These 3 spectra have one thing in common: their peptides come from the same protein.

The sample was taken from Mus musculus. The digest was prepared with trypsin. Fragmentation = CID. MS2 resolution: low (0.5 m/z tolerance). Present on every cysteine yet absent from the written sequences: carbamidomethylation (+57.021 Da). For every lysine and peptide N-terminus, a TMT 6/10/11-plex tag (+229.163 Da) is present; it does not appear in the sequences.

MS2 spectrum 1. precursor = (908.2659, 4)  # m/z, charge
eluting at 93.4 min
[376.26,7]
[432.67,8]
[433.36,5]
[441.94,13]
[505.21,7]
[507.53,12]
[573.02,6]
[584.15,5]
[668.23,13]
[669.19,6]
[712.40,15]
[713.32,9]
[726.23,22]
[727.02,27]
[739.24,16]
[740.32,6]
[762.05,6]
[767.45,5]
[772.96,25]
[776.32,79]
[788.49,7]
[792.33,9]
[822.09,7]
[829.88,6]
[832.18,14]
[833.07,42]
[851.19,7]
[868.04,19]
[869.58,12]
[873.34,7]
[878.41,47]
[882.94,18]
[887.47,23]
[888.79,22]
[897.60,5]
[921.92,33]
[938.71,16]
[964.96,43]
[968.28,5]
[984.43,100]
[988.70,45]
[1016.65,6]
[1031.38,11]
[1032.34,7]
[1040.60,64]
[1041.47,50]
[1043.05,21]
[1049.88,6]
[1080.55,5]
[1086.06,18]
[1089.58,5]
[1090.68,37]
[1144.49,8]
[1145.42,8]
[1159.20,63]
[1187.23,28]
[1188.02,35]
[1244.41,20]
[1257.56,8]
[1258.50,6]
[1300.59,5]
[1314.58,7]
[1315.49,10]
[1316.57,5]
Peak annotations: 376.26 y1 +K, 505.21 y2 +E, 668.23 y3 +Y, 739.24 y4 +A, 1080.55 y7 +LVE, 984.43 y13++, 1040.60 y14++ +L, 772.96 y16+++ +HV, 1187.23 y17++ +G, 1300.59 y19++ +II, 1144.49 b10, 1257.56 b11 +I, 1314.58 b12 +G, 776.32 b14++ +HV, 938.71 b17++ +LPD, 888.79 b22+++, 921.92 b23+++ +V, 964.96 b24+++ +E, 988.70 b25+++ +A, 669.19 y3 isotope, 740.32 y4 isotope, 1258.50 b11 isotope
Peptide call: AALVGGTTMIIGHVLPDKETSLVEAYEK - almost certain

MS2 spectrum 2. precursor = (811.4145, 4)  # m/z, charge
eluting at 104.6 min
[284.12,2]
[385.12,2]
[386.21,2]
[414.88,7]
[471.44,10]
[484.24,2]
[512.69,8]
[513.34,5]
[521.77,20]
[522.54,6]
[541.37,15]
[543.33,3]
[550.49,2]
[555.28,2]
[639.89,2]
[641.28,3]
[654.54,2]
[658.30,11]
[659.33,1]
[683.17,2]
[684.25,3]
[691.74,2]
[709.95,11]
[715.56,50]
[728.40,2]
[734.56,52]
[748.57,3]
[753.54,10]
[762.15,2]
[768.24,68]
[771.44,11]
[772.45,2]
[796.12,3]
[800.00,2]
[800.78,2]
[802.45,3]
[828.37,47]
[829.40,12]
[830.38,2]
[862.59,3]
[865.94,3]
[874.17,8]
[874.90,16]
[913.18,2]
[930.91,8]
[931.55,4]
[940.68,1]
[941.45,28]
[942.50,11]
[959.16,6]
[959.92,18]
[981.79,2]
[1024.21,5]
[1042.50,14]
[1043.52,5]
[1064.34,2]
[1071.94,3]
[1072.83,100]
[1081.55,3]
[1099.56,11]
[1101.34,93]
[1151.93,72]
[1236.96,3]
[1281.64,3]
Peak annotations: 484.24 y4, 684.25 y6 +AE, 1281.64 y11, 709.95 y12++ +H, 753.54 y13++ +S, 874.90 y15++ +EI, 930.91 y16++ +I, 959.92 y17++ +G, 1024.21 y18++ +E, 1072.83 y19++ +P, 715.56 y19+++, 1101.34 y20++ +G, 734.56 y20+++, 1151.93 y21++ +T, 768.24 y21+++, 543.33 b3 +EAL, 658.30 b4 +D, 771.44 b5 +L, 828.37 b6 +G, 941.45 b7 +I, 471.44 b7++, 1042.50 b8 +T, 521.77 b8++, 1099.56 b9 +G, 1081.55 b9-H2O, 659.33 b4 isotope, 772.45 b5 isotope, 829.40 b6 isotope, 942.50 b7 isotope, 1043.52 b8 isotope
Peptide call: EALDLGITGPEGIEISHPEELEAEATHR - almost certain

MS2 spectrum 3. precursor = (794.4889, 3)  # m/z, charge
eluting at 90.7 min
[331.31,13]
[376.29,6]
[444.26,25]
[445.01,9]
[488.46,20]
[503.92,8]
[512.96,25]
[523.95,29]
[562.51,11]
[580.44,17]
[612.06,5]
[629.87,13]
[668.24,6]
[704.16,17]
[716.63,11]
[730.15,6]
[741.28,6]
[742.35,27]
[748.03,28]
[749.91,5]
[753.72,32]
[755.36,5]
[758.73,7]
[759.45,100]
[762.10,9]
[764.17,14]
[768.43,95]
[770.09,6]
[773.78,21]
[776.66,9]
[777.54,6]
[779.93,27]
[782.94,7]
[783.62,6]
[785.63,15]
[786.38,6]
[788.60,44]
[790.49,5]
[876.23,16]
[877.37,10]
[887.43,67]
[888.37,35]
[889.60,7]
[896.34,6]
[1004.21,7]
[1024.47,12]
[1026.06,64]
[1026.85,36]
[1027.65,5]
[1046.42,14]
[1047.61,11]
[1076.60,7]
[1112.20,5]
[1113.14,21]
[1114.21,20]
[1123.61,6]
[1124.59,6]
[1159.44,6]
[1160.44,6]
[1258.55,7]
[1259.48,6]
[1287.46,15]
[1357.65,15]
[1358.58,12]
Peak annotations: 376.29 y1 +K, 790.49 y3 +GK, 887.43 y4 +P, 444.26 y4++, 1024.47 y5 +H, 512.96 y5++, 1123.61 y6 +V, 562.51 y6++, 668.24 y8++ +IV, 753.72 y10++ +VA, 1026.06 y15++, 876.23 b6, 1046.42 b8 +VA, 523.95 b8++, 1159.44 b9 +I, 580.44 b9++, 1258.55 b10 +V, 629.87 b10++, 1357.65 b11 +V, 748.03 b12++ +H, 704.16 b4 or y9++, 788.60 precursor-H2O+++, 877.37 b6 isotope, 888.37 y4 isotope, 1047.61 b8 isotope, 1259.48 b10 isotope, 1358.58 b11 isotope
Peptide call: TPYLGDVAIVVHPGKK - almost certain

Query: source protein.
Dihydropyrimidinase-related protein 5 (Dpysl5, Q9EQF6).

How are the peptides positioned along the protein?
AALVGGTTMIIGHVLPDKETSLVEAYEK (88-115), EALDLGITGPEGIEISHPEELEAEATHR (204-231), TPYLGDVAIVVHPGKK (490-505).

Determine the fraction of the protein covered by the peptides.
The covered part amounts to 72 of 564 residues (13%).